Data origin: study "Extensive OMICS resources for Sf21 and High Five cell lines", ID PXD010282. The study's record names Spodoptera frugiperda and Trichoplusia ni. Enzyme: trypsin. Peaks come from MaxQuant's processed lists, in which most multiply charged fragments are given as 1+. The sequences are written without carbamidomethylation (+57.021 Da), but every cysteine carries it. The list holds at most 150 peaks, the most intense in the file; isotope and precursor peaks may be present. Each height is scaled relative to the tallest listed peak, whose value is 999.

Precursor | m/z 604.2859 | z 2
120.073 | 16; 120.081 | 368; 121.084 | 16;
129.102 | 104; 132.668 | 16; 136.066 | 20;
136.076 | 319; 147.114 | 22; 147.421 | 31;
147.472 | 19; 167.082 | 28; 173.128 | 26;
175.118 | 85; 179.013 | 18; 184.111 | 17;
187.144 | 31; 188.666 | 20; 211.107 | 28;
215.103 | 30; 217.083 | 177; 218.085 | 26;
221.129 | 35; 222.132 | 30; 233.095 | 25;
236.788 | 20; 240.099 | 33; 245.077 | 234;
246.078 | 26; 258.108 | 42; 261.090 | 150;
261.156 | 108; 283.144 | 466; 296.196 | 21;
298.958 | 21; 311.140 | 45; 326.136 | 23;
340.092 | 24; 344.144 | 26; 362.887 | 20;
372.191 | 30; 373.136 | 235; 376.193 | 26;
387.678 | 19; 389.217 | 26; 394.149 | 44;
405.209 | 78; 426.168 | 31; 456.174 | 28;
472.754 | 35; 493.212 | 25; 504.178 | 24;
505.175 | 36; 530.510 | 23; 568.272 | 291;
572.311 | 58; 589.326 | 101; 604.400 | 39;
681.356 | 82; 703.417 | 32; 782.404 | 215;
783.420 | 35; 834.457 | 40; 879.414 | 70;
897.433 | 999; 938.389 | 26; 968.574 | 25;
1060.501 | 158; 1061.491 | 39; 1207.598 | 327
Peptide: FYDTIYTER
Confidence: confident, 99%
Monoisotopic mass: 1206.5557 Da
Error: +1.3 ppm
Intensity explained: 57%
Bonds covered: 7 of 8
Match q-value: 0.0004
Marked peaks: 120.081 = imm F, 121.084 = imm F 13C, 136.076 = imm Y, 175.118 = y1, 217.083 = internal-DT, 218.085 = internal-DT 13C, 283.144 = a2, 311.140 = b2, 405.209 = y3, 426.168 = b3, 568.272 = y4, 681.356 = y5, 782.404 = y6, 879.414 = y7-H2O, 897.433 = y7, 1060.501 = y8